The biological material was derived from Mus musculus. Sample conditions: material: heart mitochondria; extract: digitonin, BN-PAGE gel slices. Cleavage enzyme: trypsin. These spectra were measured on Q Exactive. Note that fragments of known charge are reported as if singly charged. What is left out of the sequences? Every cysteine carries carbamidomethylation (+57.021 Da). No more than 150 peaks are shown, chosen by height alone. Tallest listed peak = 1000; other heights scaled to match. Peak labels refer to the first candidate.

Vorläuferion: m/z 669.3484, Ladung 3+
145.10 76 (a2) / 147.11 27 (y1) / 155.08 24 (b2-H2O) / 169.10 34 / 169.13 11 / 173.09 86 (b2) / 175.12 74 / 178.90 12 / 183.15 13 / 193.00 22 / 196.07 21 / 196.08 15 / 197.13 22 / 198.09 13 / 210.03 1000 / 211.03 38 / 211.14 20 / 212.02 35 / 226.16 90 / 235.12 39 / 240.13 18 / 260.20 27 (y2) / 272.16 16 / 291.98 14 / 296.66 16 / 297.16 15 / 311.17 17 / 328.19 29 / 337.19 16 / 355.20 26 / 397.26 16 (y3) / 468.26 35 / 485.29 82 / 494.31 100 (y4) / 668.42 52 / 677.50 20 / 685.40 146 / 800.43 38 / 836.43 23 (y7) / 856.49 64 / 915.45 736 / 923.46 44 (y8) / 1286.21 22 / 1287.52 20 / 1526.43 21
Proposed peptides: {"ATQSVPKEEISNNNPHLK": "very likely, 90%"}
Modifications: none; Error: +0.3 ppm; Matched intensity: 13%; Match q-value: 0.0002; Source protein: GrpE protein homolog 1, mitochondrial (Grpel1, Q99LP6); Species: Mus musculus